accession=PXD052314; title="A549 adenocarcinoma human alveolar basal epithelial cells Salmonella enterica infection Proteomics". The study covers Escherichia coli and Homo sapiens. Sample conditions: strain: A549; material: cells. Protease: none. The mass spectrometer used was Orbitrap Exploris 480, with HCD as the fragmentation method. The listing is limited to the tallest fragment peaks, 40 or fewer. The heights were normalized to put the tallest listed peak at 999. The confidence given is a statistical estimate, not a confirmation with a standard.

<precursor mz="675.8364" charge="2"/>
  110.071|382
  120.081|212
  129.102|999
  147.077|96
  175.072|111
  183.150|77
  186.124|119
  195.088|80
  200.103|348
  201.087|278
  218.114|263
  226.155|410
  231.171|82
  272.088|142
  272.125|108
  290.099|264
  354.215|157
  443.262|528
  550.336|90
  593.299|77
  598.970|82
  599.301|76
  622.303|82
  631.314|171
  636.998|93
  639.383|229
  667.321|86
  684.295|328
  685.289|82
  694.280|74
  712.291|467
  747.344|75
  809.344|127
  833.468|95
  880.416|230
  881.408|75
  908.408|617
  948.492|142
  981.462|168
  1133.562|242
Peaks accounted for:
* 218.114 = y_2
* 443.262 = y_4
* 639.383 = y_6
* 833.468 = y_8
* 948.492 = y_9
* 175.072 = b_2
* 290.099 = b_3
* 712.291 = b_7
* 809.344 = b_8
* 908.408 = b_9
* 1133.562 = b_11
* 631.314 = b_12^2+
* 200.103 = y_2-H2O
* 201.087 = y_2-NH3
* 272.088 = b_3-H2O
* 694.280 = b_7-H2O
* 622.303 = b_12-H2O^2+
* 147.077 = a_2
* 684.295 = a_7
* 880.416 = a_9
* 667.321 = precursor-NH3^2+
* 195.088 = internal-GH
* 226.155 = internal-PK
* 354.215 = internal-PKQ
* 550.336 = internal-PVPKQ
* 110.071 = imm H
Likeliest peptide: SSDLDGHPVPKQA - confident, 99%
Modified residues: none | Elemental formula: C57H91N17O21 | Error: +0.5 ppm | Share of listed intensity explained: 72% | Backbone bonds with an ion: 9 of 12 | Species: Homo sapiens | Order not fixed by the main ion series: G6-H7, P10-K11